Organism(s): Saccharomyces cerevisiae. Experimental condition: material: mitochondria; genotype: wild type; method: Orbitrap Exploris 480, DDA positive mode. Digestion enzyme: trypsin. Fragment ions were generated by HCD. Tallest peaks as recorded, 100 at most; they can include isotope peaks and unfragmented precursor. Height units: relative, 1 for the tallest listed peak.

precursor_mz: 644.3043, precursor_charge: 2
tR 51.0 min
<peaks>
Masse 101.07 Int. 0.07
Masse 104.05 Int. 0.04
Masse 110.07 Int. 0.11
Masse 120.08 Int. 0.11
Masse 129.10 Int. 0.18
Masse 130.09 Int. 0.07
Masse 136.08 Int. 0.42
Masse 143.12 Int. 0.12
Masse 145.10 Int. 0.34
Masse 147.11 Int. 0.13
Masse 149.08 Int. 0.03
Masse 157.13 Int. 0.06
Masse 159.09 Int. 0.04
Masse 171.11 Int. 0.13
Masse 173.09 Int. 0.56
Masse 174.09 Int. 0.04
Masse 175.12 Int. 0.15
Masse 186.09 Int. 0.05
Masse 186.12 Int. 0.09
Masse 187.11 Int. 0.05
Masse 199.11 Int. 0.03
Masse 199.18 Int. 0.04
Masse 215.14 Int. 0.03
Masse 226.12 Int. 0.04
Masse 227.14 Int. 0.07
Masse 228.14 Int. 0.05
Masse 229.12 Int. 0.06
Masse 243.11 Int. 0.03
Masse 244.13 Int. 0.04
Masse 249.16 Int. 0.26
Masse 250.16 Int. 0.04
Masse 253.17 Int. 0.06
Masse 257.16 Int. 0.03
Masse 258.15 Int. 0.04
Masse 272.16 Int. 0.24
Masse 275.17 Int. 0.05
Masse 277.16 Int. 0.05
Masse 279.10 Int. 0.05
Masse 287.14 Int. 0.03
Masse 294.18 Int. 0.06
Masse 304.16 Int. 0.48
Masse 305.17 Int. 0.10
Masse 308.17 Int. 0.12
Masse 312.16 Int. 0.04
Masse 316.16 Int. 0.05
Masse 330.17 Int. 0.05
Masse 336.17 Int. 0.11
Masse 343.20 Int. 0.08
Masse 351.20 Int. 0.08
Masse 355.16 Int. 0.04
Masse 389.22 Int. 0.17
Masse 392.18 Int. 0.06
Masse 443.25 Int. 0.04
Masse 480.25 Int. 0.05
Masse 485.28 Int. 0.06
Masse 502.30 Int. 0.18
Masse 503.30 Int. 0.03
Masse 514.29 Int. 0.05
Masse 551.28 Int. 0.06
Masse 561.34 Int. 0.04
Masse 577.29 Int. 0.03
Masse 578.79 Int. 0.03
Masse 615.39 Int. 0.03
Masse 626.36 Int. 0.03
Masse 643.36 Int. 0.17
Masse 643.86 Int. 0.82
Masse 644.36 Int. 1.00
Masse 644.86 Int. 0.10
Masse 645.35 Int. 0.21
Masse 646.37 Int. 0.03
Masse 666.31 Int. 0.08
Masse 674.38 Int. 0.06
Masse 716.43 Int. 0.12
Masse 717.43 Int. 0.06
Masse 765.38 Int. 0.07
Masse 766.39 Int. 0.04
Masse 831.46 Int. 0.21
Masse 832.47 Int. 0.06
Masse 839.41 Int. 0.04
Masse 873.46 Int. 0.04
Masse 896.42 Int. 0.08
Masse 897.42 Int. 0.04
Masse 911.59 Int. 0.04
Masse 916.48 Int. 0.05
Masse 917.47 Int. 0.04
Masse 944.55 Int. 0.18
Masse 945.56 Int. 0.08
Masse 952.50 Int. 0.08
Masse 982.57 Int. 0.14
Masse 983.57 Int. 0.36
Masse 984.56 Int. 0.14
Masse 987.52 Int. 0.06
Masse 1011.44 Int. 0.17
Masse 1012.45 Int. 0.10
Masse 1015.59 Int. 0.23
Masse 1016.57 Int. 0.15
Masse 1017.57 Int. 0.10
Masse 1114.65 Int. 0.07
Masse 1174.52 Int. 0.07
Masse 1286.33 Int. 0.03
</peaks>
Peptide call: LYDMVDAEGFK [0.99]
Modifications: none | Calculated mass: 1286.5853 Da | Matched intensity: 20% | Backbone bonds with an ion: 10 of 10 | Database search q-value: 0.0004 | Protein match: Peroxiredoxin PRX1, mitochondrial (PRX1, P34227) | Measured neutral mass: 1286.594 Da | Order not fixed by the main ion series: none
Peak assignments: 147.11 y1, 294.18 y2, 351.20 y3, 480.25 y4, 551.28 y5, 666.31 y6, 765.38 y7, 896.42 y8, 1011.44 y9, 1174.52 y10, 277.16 b2, 392.18 b3, 129.10 y1-H2O, 130.09 y1-NH3, 249.16 a2, 104.05 imm(M), 120.08 imm(F), 136.08 imm(Y), 250.16 a2 isotope, 766.39 y7 isotope, 897.42 y8 isotope, 1012.45 y9 isotope